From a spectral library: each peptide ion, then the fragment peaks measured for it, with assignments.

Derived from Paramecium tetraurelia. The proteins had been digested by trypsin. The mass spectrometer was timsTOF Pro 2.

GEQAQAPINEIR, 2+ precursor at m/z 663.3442
* 97.475 (41)
* 97.860 (12)
* 101.071 (150) "immonium Q"
* 110.138 (15)
* 137.181 (16)
* 159.076 (75) "a2"
* 175.119 (37) "y1"
* 187.071 (150) "b2"
* 200.102 (37) "QA internal"
* 204.095 (18)
* 238.800 (16)
* 242.195 (19)
* 249.088 (15)
* 288.202 (38) "y2"
* 311.133 (105)
* 315.129 (195) "b3"
* 321.497 (21)
* 336.936 (17)
* 343.406 (18)
* 351.260 (22)
* 358.168 (23)
* 368.155 (21) "b4-H2O"
* 386.166 (110) "b4"
* 439.192 (23)
* 450.895 (81)
* 540.241 (23)
* 585.258 (32) "b6"
* 707.895 (25)
* 741.424 (999) "y6"
* 812.463 (663) "y7"
* 923.498 (115) "y8-NH3"
* 925.717 (31)
* 940.519 (272) "y8"
* 1011.557 (247) "y9"
Est. probability: 0.99

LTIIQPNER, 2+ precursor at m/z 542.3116
* 84.045 (35) "immonium E-H2O"
* 86.097 (999) "immonium L/I"
* 86.709 (25)
* 97.474 (50)
* 98.896 (23)
* 101.071 (54) "immonium Q"
* 120.080 (156)
* 125.188 (26)
* 129.101 (41)
* 130.086 (37)
* 136.075 (34)
* 142.122 (38)
* 175.118 (101) "y1"
* 187.143 (308) "a2"
* 197.128 (109) "b2-H2O"
* 199.180 (140) "II-CO internal"
* 215.139 (189) "b2"
* 227.174 (36) "II internal"
* 242.150 (43) "IQ internal"
* 310.211 (332) "b3-H2O"
* 328.223 (35) "b3"
* 330.128 (36)
* 515.256 (741) "y4"
* 614.085 (45)
* 625.301 (36) "y5-H2O"
* 626.285 (145) "y5-NH3"
* 643.313 (466) "y5"
* 756.398 (680) "y6"
* 869.477 (259) "y7"
* 870.493 (57)
* 970.510 (70)
* 984.178 (47)
* 1084.228 (55)
Est. probability: 0.99